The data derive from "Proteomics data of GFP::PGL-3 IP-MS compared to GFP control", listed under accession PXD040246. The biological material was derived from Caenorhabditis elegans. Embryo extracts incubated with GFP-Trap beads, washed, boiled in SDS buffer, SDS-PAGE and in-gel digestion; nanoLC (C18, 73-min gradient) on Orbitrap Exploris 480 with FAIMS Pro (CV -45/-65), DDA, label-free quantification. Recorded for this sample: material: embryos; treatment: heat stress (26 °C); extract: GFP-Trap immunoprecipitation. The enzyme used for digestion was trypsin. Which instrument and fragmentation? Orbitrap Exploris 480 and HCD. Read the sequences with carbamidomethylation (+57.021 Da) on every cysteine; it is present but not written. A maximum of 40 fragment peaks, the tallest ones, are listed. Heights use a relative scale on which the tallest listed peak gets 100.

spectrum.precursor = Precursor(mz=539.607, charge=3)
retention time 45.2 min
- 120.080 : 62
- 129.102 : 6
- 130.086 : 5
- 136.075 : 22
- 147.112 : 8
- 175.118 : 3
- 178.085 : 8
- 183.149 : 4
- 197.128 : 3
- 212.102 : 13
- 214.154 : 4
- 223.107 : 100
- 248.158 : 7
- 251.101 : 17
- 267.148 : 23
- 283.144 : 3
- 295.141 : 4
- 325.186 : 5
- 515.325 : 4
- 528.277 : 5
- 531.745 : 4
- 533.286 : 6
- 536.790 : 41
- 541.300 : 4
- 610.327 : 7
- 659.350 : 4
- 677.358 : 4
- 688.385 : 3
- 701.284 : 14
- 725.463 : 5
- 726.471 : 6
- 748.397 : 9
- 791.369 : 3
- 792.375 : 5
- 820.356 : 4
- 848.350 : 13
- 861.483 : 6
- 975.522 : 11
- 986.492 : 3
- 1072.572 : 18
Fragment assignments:
147.112 → y1 +K
248.158 → y2 +T
677.358 → y5 +H(+15.99)YI
748.397 → y6 +A
861.483 → y7 +L
975.522 → y8 +N
1072.572 → y9 +P
536.790 → y9++
610.327 → y10++ +F
251.101 → b2 +SY
129.102 → y1-H2O
130.086 → y1-NH3
659.350 → y5-H2O
528.277 → y9-NH3++
223.107 → a2
212.102 → internal-PN
267.148 → internal-FF-CO
295.141 → internal-FF
325.186 → internal-PNL
120.080 → immonium F
136.075 → immonium Y
Top hit: SYFFPNLAH(+15.99)YITK
Probability: 70%
Observed mass: 1615.799 Da